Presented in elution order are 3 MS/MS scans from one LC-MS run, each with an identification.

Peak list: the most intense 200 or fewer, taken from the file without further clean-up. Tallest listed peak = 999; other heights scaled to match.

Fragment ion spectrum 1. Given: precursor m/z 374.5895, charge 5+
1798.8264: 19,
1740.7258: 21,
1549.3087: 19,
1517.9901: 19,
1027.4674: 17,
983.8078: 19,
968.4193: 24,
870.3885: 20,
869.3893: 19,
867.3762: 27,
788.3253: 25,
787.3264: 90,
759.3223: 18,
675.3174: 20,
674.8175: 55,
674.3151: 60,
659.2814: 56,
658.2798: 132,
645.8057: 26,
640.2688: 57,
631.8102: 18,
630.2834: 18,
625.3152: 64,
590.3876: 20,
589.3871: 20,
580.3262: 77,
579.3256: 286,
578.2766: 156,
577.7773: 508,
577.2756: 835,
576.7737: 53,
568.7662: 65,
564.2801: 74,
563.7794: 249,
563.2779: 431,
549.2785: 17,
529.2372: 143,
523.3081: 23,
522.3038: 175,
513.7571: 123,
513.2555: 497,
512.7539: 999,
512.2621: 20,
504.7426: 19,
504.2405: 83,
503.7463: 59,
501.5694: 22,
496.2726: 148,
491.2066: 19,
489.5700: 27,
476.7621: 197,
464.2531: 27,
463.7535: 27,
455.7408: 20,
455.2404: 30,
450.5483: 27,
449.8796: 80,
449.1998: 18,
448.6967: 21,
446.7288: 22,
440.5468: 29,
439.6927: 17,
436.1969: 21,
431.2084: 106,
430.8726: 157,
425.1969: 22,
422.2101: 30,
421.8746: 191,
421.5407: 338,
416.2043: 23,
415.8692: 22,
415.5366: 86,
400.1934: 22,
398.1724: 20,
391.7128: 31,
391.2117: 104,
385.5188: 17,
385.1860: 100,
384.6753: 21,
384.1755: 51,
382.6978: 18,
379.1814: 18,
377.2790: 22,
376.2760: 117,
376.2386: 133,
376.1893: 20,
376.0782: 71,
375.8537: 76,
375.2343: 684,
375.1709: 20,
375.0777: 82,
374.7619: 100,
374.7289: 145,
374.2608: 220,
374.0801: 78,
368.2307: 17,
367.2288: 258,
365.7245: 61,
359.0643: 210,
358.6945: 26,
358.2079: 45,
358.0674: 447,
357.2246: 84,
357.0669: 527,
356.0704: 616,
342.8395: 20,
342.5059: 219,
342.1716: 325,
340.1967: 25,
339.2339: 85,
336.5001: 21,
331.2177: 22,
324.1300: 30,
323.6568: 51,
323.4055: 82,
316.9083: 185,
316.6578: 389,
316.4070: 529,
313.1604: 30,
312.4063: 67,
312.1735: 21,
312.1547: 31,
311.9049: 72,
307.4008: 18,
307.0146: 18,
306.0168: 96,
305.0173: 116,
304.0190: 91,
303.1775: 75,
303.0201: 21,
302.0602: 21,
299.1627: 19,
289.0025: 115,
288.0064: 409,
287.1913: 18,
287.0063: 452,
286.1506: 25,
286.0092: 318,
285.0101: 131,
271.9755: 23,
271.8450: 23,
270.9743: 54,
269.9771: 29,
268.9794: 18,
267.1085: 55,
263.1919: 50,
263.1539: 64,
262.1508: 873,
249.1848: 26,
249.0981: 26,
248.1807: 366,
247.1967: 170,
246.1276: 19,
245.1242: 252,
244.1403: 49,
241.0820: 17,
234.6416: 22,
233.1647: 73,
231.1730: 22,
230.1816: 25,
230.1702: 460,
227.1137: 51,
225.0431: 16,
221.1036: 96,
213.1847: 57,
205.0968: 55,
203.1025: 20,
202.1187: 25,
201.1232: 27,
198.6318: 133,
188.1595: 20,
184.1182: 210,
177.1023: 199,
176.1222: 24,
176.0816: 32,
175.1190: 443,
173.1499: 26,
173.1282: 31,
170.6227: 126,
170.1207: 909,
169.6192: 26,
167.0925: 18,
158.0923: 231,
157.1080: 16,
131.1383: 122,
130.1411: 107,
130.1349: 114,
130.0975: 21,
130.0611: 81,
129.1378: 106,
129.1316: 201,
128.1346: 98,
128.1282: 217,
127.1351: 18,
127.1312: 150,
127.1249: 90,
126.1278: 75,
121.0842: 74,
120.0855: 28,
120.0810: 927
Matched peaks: [(175.1190, "y1 +R"), (262.1508, "y2 +S"), (522.3038, "y4 +FI"), (579.3256, "y5 +G"), (358.6945, "y6++ +H"), (501.5694, "y12+++"), (367.2288, "b1 +(tmt)-H"), (184.1182, "b1++"), (496.2726, "b2 +E"), (625.3152, "b3 +E"), (391.2117, "b4++ +R"), (455.2404, "b5++ +Q"), (512.7539, "b6++ +D"), (342.1716, "b6+++"), (577.2756, "b7++ +E"), (385.1860, "b7+++"), (645.8057, "b8++ +H"), (430.8726, "b8+++"), (674.3151, "b9++ +G"), (449.8796, "b9+++"), (157.1080, "y1-H2O"), (158.0923, "y1-NH3"), (244.1403, "y2-H2O"), (245.1242, "y2-NH3"), (357.2246, "y3-H2O"), (358.2079, "y3-NH3"), (382.6978, "b4-NH3++"), (446.7288, "b5-NH3++"), (503.7463, "b6-H2O++"), (504.2405, "b6-NH3++"), (568.7662, "b7-NH3++"), (339.2339, "a1"), (173.1282, "internal IS-CO"), (177.1023, "internal GF-CO"), (201.1232, "internal IS"), (205.0968, "internal GF"), (249.0981, "internal EH-H2O"), (267.1085, "internal EH"), (286.1506, "internal ER"), (324.1300, "internal EHG"), (400.1934, "internal RQD"), (529.2372, "internal ERQD"), (120.0810, "immonium F"), (230.1702, "whole tag"), (126.1278, "reporter"), (127.1249, "reporter"), (127.1312, "reporter"), (127.1351, "reporter"), (128.1282, "reporter"), (128.1346, "reporter"), (129.1316, "reporter"), (129.1378, "reporter"), (130.1349, "reporter"), (130.1411, "reporter"), (131.1383, "reporter"), (121.0842, "immonium F isotope"), (176.1222, "y1 isotope"), (231.1730, "whole tag isotope"), (246.1276, "y2-NH3 isotope"), (263.1539, "y2 isotope"), (342.5059, "b6+++ isotope"), (342.8395, "b6+++ 2nd isotope"), (368.2307, "b1 isotope"), (385.5188, "b7+++ isotope"), (391.7128, "b4++ isotope"), (431.2084, "b8+++ isotope"), (455.7408, "b5++ isotope"), (504.7426, "b6-NH3++ isotope"), (513.2555, "b6++ isotope"), (513.7571, "b6++ 2nd isotope"), (523.3081, "y4 isotope"), (577.7773, "b7++ isotope"), (578.2766, "b7++ 2nd isotope"), (580.3262, "y5 isotope"), (674.8175, "b9++ isotope"), (675.3174, "b9++ 2nd isotope")]
Best match: (tmt)-HEERQDEHGFISR
Match probability: 0.99
PTMs: a TMT 6/10/11-plex tag on the N-terminus | Molecular formula: C76[13C]4H122N25[15N]O26 | Monoisotopic mass: 1867.9128 Da | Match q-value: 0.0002 | Protein: Alpha-crystallin B chain (CRYAB, P02511) | Residues: 104-116

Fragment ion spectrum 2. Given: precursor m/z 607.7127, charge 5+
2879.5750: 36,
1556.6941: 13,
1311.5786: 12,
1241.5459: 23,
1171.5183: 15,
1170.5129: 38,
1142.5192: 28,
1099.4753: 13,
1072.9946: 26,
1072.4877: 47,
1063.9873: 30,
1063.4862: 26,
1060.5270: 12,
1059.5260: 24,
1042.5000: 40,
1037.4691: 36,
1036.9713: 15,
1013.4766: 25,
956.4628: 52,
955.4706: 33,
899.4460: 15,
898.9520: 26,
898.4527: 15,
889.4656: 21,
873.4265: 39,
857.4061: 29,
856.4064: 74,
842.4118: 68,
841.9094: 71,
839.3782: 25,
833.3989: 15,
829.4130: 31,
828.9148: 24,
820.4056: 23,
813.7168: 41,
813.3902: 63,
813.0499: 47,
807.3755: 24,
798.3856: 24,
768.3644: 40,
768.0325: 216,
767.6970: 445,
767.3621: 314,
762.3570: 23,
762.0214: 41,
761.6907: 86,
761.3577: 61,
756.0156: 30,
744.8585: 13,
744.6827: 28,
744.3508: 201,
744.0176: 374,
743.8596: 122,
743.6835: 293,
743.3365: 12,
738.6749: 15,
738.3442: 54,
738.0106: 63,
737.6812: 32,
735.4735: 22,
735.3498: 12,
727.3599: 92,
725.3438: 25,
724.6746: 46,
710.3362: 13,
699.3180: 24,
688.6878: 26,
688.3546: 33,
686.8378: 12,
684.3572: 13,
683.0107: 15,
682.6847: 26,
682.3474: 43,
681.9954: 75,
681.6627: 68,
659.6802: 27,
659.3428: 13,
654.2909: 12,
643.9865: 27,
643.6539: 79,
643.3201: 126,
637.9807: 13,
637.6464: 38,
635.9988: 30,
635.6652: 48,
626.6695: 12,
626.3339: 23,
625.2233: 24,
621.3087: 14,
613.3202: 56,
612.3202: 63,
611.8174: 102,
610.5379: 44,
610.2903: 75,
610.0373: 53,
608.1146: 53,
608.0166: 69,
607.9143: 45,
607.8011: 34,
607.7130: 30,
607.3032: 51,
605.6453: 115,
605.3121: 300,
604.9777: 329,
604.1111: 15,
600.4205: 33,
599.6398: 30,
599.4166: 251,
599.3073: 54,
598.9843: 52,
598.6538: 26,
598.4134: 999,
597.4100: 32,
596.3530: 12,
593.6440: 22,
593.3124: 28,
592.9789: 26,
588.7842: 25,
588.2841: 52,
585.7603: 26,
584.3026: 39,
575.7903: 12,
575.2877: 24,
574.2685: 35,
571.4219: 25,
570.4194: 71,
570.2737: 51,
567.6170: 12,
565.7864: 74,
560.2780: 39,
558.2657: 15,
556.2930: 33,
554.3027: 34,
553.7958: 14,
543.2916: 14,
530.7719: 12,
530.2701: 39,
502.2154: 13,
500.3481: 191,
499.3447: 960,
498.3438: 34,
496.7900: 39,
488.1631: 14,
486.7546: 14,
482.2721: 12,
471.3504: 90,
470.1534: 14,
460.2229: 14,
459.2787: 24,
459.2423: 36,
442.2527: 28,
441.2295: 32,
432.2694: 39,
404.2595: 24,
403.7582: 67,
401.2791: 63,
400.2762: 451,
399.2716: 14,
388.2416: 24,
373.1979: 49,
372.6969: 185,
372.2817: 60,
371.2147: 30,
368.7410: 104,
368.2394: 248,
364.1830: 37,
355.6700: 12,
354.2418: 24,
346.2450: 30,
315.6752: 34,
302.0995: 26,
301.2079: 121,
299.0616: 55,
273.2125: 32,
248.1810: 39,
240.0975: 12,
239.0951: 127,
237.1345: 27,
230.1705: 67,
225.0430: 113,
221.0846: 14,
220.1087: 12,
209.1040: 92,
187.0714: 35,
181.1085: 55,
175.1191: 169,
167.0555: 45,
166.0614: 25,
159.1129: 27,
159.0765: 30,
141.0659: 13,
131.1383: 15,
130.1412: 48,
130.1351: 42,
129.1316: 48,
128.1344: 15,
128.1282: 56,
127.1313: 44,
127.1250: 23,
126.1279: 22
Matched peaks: [(175.1191, "y1 +R"), (388.2416, "y3 +GR"), (459.2787, "y4 +A"), (315.6752, "y6++ +GN"), (372.6969, "y7++ +N"), (873.4265, "y8 +E"), (486.7546, "y9++ +V"), (1059.5260, "y10 +S"), (530.2701, "y10++"), (565.7864, "y11++ +A"), (686.8378, "y13++ +NQ"), (743.8596, "y15++ +GG"), (604.9777, "y18+++ +LGR"), (643.3201, "y19+++ +D"), (681.6627, "y20+++ +D"), (724.6746, "y21+++ +E"), (743.6835, "y22+++ +G"), (767.3621, "y23+++ +A"), (813.0499, "y24+++ +H"), (301.2079, "b1 +(tmt)-A"), (400.2762, "b2 +V"), (499.3447, "b3 +V"), (598.4134, "b4 +V"), (735.4735, "b5 +H"), (368.2394, "b5++"), (403.7582, "b6++ +A"), (432.2694, "b7++ +G"), (496.7900, "b8++ +E"), (554.3027, "b9++ +D"), (611.8174, "b10++ +D"), (592.9789, "b16+++"), (635.6652, "b17+++ +Q"), (659.3428, "b18+++ +A"), (688.3546, "b19+++ +S"), (371.2147, "y3-NH3"), (442.2527, "y4-NH3"), (556.2930, "y5-NH3"), (727.3599, "y7-NH3"), (364.1830, "y7-NH3++"), (856.4064, "y8-NH3"), (955.4706, "y9-NH3"), (1042.5000, "y10-NH3"), (621.3087, "y12-NH3++"), (735.3498, "y15-NH3++"), (841.9094, "y17-NH3++"), (898.4527, "y18-NH3++"), (1013.4766, "y20-NH3++"), (273.2125, "a1"), (372.2817, "a2"), (471.3504, "a3"), (570.4194, "a4"), (604.1111, "precursor-H2O^5"), (607.7130, "precursor^5"), (141.0659, "internal AS-H2O"), (159.0765, "internal AS"), (181.1085, "internal HA-CO"), (187.0714, "internal GE"), (209.1040, "internal HA"), (237.1345, "internal VH"), (302.0995, "internal GED"), (230.1705, "whole tag"), (126.1279, "reporter"), (127.1250, "reporter"), (127.1313, "reporter"), (128.1282, "reporter"), (128.1344, "reporter"), (129.1316, "reporter"), (130.1351, "reporter"), (130.1412, "reporter"), (131.1383, "reporter"), (368.7410, "b5++ isotope"), (373.1979, "y7++ isotope"), (401.2791, "b2 isotope"), (404.2595, "b6++ isotope"), (500.3481, "b3 isotope"), (530.7719, "y10++ isotope"), (571.4219, "a4 isotope"), (593.3124, "b16+++ isotope"), (593.6440, "b16+++ 2nd isotope"), (605.3121, "y18+++ isotope"), (605.6453, "y18+++ 2nd isotope"), (607.9143, "precursor^5 isotope"), (608.1146, "precursor^5 2nd isotope"), (612.3202, "b10++ isotope"), (635.9988, "b17+++ isotope"), (643.6539, "y19+++ isotope"), (643.9865, "y19+++ 2nd isotope"), (659.6802, "b18+++ isotope"), (681.9954, "y20+++ isotope"), (688.6878, "b19+++ isotope"), (744.0176, "y22+++ isotope"), (744.3508, "y22+++ 2nd isotope"), (744.6827, "y22+++ 3rd isotope"), (767.6970, "y23+++ isotope"), (768.0325, "y23+++ 2nd isotope"), (768.3644, "y23+++ 3rd isotope"), (813.3902, "y24+++ isotope"), (842.4118, "y17-NH3++ isotope"), (857.4061, "y8-NH3 isotope"), (898.9520, "y18-NH3++ isotope"), (899.4460, "y18-NH3++ 2nd isotope"), (1060.5270, "y10 isotope")]
Best match: (tmt)-AVVVHAGEDDLGRGGNQASVENGNAGRR
Match probability: 0.99
PTMs: a TMT 6/10/11-plex tag on the N-terminus | Molecular formula: C120[13C]4H205N44[15N]O44 | Monoisotopic mass: 3033.5292 Da | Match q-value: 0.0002 | Protein: Extracellular superoxide dismutase [Cu-Zn] (SOD3, P08294) | Residues: 177-204

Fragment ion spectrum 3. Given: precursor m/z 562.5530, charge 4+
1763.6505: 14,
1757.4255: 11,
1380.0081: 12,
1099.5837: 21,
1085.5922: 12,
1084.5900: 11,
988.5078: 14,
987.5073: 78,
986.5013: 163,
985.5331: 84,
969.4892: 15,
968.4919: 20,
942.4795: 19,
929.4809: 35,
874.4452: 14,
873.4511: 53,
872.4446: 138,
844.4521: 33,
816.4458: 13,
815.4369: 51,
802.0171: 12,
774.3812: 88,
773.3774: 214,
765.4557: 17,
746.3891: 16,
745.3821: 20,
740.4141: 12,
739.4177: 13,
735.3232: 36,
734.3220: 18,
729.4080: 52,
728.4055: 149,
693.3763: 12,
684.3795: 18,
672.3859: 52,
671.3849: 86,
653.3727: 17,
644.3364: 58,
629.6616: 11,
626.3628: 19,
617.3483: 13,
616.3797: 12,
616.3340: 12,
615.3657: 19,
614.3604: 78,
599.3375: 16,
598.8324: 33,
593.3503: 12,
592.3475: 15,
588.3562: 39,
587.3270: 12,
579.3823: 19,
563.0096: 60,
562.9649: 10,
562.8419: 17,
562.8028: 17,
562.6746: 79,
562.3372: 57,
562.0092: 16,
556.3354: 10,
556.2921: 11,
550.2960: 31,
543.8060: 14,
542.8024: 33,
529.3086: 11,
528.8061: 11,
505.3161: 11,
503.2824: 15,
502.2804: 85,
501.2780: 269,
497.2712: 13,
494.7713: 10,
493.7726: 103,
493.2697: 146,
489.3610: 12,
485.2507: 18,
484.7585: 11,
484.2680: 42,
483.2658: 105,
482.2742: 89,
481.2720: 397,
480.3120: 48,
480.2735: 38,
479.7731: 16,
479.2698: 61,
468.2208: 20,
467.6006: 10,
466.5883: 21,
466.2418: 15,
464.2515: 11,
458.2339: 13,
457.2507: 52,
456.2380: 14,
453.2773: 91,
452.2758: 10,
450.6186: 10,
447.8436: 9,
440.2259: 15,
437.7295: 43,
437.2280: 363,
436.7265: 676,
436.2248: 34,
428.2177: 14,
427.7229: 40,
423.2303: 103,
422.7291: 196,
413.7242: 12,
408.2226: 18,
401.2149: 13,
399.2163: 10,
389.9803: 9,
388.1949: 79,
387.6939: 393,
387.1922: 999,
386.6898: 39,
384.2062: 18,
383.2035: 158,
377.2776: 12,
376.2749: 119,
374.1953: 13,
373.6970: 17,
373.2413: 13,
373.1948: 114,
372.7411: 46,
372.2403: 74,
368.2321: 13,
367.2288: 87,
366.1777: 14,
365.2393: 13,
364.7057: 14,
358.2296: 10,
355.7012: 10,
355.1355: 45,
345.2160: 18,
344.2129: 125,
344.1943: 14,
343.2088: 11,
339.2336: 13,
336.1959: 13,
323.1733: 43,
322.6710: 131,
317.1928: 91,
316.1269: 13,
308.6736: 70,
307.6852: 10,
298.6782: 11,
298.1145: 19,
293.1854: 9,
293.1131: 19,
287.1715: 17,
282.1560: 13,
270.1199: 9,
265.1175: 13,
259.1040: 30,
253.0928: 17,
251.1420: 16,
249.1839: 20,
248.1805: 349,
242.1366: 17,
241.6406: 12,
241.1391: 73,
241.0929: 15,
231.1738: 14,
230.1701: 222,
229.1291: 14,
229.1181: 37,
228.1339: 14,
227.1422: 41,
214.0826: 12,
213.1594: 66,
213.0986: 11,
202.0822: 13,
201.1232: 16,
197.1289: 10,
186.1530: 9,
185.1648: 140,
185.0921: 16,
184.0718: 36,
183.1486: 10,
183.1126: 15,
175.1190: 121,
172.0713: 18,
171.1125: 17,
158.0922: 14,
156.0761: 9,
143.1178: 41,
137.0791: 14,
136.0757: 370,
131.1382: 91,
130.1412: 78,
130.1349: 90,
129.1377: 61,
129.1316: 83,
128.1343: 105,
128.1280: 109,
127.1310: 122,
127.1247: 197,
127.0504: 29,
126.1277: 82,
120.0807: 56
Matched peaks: [(175.1190, "y1 +R"), (317.1928, "y3 +AA"), (440.2259, "y9++"), (344.2129, "b1 +(tmt)-N"), (481.2720, "b2 +H"), (241.1391, "b2++"), (644.3364, "b3 +Y"), (322.6710, "b3++"), (773.3774, "b4 +E"), (387.1922, "b4++"), (872.4446, "b5 +V"), (436.7265, "b5++"), (985.5331, "b6 +L"), (493.2697, "b6++"), (1084.5900, "b7 +V"), (542.8024, "b7++"), (158.0922, "y1-NH3"), (229.1291, "y2-NH3"), (501.2780, "y5-CH4SO"), (614.3604, "y6-CH4SO"), (671.3849, "y7-CH4SO"), (728.4055, "y8-CH4SO"), (815.4369, "y9-CH4SO"), (408.2226, "y9-CH4SO++"), (929.4809, "y11-CH4SO"), (986.5013, "y12-CH4SO"), (1099.5837, "y13-CH4SO"), (427.7229, "b5-H2O++"), (428.2177, "b5-NH3++"), (484.7585, "b6-NH3++"), (453.2773, "a2"), (616.3340, "a3"), (745.3821, "a4"), (844.4521, "a5"), (143.1178, "internal LG-CO"), (171.1125, "internal LG"), (172.0713, "internal GGG"), (184.0718, "internal GGS-H2O"), (185.1648, "internal VL-CO"), (201.1232, "internal EV-CO"), (202.0822, "internal GGS"), (213.1594, "internal VL"), (228.1339, "internal LGG"), (229.1181, "internal EV"), (259.1040, "internal GGGS"), (265.1175, "internal YE-CO"), (293.1131, "internal YE"), (136.0757, "immonium Y"), (230.1701, "whole tag"), (126.1277, "reporter"), (127.1247, "reporter"), (127.1310, "reporter"), (128.1280, "reporter"), (128.1343, "reporter"), (129.1316, "reporter"), (129.1377, "reporter"), (130.1349, "reporter"), (130.1412, "reporter"), (131.1382, "reporter"), (137.0791, "immonium Y isotope"), (231.1738, "whole tag isotope"), (241.6406, "b2++ isotope"), (323.1733, "b3++ isotope"), (345.2160, "b1 isotope"), (387.6939, "b4++ isotope"), (388.1949, "b4++ 2nd isotope"), (437.2280, "b5++ isotope"), (437.7295, "b5++ 2nd isotope"), (482.2742, "b2 isotope"), (493.7726, "b6++ isotope"), (502.2804, "y5-CH4SO isotope"), (503.2824, "y5-CH4SO 2nd isotope"), (615.3657, "y6-CH4SO isotope"), (672.3859, "y7-CH4SO isotope"), (729.4080, "y8-CH4SO isotope"), (746.3891, "a4 isotope"), (774.3812, "b4 isotope"), (816.4458, "y9-CH4SO isotope"), (873.4511, "b5 isotope"), (987.5073, "y12-CH4SO isotope"), (988.5078, "y12-CH4SO 2nd isotope"), (1085.5922, "b7 isotope")]
Best match: (tmt)-NHYEVLVLGGGSGGITM(ox)AAR
Match probability: 0.90
PTMs: a TMT 6/10/11-plex tag on the N-terminus and oxidation on M17 | Molecular formula: C94[13C]4H160N27[15N]O30S | Monoisotopic mass: 2246.1680 Da | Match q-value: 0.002 | Protein: Sulfide:quinone oxidoreductase, mitochondrial (SQOR, Q9Y6N5) | Residues: 42-61

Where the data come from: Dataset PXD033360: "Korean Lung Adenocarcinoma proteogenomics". The sample was taken from Homo sapiens. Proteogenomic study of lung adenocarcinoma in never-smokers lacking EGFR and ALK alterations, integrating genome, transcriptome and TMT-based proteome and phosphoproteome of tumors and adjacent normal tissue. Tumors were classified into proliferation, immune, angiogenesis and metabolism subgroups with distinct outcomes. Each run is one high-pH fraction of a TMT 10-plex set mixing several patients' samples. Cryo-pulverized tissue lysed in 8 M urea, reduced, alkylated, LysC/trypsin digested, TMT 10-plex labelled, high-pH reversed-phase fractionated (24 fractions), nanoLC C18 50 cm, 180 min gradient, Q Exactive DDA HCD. The sample: material: lung tissue; clinical group: never-smoker lung adenocarcinoma without EGFR or ALK alteration; extract: tryptic peptides, high-pH reversed-phase fraction, global proteome; fraction: 3. The enzyme used for digestion was trypsin. Fragmentation was carried out by HCD, with Q Exactive as the instrument.